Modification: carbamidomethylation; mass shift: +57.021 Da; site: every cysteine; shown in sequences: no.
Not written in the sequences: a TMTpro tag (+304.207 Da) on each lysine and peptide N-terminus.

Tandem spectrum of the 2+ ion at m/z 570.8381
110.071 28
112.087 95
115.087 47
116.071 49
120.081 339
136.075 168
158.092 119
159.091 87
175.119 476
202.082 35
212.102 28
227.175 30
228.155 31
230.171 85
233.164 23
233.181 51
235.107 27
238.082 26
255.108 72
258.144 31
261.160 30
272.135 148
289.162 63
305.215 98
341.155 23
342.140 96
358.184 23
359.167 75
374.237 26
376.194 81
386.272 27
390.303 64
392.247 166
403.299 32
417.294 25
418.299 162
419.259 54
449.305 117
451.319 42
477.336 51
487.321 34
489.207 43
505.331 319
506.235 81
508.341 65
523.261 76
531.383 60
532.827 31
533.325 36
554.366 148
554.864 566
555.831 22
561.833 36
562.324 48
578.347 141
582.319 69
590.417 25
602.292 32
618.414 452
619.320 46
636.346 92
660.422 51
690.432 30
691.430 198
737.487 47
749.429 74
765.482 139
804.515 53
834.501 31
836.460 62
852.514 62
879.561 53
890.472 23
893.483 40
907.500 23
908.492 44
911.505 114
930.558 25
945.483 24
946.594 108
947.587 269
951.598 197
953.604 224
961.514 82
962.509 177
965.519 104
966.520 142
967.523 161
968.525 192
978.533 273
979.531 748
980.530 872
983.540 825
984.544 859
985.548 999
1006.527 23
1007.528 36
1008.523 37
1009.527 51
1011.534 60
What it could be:
#1 SILFSNR	confident
Mods: only the fixed ones | Calculated mass: 1139.6623 Da | Cleavages seen: 6 of 6 | Precursor neutral mass: 1139.662 Da | Order not shown by the fragments: none
Peak assignments: y_1 at 175.12, y_2 at 289.16, y_3 at 376.19, y_4 at 523.26, y_5 at 636.35, y_6 at 749.43, b_1 at 392.25, b_2 at 505.33, b_3 at 618.41, b_4 at 765.48, b_5 at 852.51, y_1-NH3 at 158.09, y_2-NH3 at 272.14, y_3-H2O at 358.18, y_3-NH3 at 359.17, y_4-NH3 at 506.24, y_5-NH3 at 619.32, b_2-H2O at 487.32, b_5-H2O at 834.50, a_2 at 477.34, a_3 at 590.42, a_4 at 737.49, parent-H2O++ at 561.83, parent-NH3++ at 562.32, imm R-NH3 at 112.09, imm F at 120.08, whole tag at 305.22

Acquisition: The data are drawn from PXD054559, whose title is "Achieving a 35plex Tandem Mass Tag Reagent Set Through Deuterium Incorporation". The sample was obtained from Homo sapiens. The sample: material: cells. Digestion enzyme: trypsin. Fragmentation method: HCD.